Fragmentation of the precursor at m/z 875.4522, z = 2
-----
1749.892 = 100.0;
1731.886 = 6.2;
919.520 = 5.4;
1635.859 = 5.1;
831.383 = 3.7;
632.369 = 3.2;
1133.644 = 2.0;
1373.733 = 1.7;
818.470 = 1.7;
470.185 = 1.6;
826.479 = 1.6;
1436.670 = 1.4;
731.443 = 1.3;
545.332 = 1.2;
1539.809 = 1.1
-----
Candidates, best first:
1. NPEEFK[hydroxyisobutyryl]TSVSLAVSR | probable, 90%
Molecular formula: C76H124N20O27 | Mass error: -2.6 ppm | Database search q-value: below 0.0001 | Protein match: AP-2 complex subunit alpha-2 (Ap2a2, P17427) | Position in protein: 218-232 | Protein's organism: Mus musculus | Precursor neutral mass: 1748.890 Da
Explained peaks: 470.185: b_4 | 545.332: y_5 | 632.369: y_6 | 731.443: y_7 | 818.470: y_8 | 831.383: b_6 | 919.520: y_9 | 1133.644: y_10 | 1635.859: y_14 | 1749.892: p

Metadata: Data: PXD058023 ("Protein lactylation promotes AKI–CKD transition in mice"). Origin (species): Mus musculus. Recorded for this sample: material: kidney. enzyme=trypsin. Measured on timsTOF Pro. Note that fragments of known charge are reported as if singly charged.